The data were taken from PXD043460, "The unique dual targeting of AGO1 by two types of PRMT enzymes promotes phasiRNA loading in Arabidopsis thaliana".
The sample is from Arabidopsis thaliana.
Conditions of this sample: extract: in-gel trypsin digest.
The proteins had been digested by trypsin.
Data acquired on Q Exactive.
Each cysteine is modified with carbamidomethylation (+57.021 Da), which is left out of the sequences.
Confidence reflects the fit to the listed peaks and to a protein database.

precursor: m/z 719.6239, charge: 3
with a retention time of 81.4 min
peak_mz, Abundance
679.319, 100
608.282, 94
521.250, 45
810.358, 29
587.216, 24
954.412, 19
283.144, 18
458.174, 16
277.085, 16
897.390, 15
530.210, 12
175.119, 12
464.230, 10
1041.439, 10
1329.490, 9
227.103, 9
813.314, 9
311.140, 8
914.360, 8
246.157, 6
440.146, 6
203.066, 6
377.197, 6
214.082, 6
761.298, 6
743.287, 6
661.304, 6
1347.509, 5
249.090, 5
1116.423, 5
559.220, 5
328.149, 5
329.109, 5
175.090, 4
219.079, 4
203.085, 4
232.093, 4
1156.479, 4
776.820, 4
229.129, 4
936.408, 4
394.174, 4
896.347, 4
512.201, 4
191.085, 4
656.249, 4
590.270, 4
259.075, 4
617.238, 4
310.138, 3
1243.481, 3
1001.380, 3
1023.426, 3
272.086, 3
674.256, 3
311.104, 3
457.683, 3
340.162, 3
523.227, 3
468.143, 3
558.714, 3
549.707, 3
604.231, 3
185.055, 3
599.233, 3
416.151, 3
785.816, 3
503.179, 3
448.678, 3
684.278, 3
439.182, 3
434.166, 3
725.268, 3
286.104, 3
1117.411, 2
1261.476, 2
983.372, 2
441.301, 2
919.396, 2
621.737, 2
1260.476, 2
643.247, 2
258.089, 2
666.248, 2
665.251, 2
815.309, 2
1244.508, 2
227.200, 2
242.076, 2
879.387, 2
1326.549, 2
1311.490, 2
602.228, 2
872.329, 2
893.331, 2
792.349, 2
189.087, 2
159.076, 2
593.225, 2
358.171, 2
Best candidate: FYM[Oxidation]EPETSDSGSMASGSMAR (near certain)
Mods: oxidation on M3
Chemical formula: C87H133N23O35S3
Monoisotopic mass: 2155.8497 Da
Matched intensity: 85%
Bond coverage: 18 of 19
Order not fixed by the main ion series: F1-Y2
Peak assignments: y1 at 175.119 | y2 at 246.157 | y3 at 377.197 | y4 at 464.230 | y5 at 521.250 | y6 at 608.282 | y7 at 679.319 | y7++ at 340.162 | y8 at 810.358 | y9 at 897.390 | y10 at 954.412 | y11 at 1041.439 | y12 at 1156.479 | y16++ at 785.816 | b2 at 311.140 | b3 at 458.174 | b4 at 587.216 | b5 at 684.278 | b6 at 813.314 | b7 at 914.360 | b8 at 1001.380 | b9 at 1116.423 | b11 at 1260.476 | b12 at 1347.509 | y2-NH3 at 229.129 | y6-H2O at 590.270 | y7-H2O at 661.304 | y8-H2O at 792.349 | y9-H2O at 879.387 | y10-H2O at 936.408 | y11-H2O at 1023.426 | y14-H2O at 1326.549 | y16-H2O++ at 776.820 | b3-CH4SO at 394.174 | b7-H2O at 896.347 | b8-H2O at 983.372 | b12-H2O at 1329.490 | a2 at 283.144 | a4 at 559.220 | internal AS at 159.076 | internal MA-CO at 175.090 | internal SD-H2O at 185.055 | internal TS at 189.087 | internal SM-CO at 191.085 | internal SD at 203.066 | internal MA at 203.085 | internal SGS-H2O at 214.082 | internal SM at 219.079 | internal EP at 227.103 | internal SGS at 232.093 | internal M[Oxidation]E-CO at 249.090 | internal M[Oxidation]E-H2O at 259.075 | internal M[Oxidation]E at 277.085 | internal PET-H2O at 310.138 | internal YM[Oxidation] at 311.104 | internal PET at 328.149 | internal YM[Oxidation]E at 440.146 | internal M[Oxidation]EPE at 503.179 | internal PETSD at 530.210 | internal PETSDS at 617.238 | b11 isotope at 1261.476